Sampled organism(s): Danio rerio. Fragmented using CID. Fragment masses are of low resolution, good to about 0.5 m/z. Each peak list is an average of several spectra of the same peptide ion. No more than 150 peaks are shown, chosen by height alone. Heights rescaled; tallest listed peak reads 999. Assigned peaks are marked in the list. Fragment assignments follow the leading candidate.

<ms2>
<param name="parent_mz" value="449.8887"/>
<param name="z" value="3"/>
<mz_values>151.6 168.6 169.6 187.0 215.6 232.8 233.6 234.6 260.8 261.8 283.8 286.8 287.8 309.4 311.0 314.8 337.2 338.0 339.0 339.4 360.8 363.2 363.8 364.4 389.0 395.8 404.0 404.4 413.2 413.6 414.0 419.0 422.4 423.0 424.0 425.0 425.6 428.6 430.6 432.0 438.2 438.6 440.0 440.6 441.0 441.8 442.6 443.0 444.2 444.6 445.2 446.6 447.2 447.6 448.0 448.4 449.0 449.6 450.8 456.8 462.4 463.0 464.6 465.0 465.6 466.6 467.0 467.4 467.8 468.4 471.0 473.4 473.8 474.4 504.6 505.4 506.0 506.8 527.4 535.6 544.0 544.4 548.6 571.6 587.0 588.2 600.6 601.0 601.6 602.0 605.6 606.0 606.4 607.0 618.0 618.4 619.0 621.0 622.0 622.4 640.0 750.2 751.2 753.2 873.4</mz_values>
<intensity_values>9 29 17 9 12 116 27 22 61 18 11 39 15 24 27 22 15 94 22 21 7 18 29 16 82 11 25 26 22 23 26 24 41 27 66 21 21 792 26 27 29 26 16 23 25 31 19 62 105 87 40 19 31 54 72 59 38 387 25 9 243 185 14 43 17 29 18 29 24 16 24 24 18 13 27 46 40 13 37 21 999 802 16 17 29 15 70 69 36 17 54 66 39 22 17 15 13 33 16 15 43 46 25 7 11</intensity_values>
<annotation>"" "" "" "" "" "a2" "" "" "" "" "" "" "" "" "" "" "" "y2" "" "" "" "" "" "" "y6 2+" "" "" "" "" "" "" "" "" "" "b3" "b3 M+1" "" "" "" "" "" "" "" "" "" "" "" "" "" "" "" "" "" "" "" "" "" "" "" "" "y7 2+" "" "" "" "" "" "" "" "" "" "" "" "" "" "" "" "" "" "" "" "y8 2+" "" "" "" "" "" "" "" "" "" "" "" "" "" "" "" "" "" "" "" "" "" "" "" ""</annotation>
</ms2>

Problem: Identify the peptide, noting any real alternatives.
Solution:
* M[Oxidation]IYFRPGEYR: near certain

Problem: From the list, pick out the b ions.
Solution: b3.

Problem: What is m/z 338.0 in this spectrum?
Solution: m/z 338.0 is assigned as y2, that is, the last 2 residues (YR), charge 1+.

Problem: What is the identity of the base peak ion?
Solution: m/z 544.0 corresponds to y8 2+, i.e. the last 8 residues (YFRPGEYR), charge 2+.

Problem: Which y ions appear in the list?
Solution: y2, y6, y7 and y8.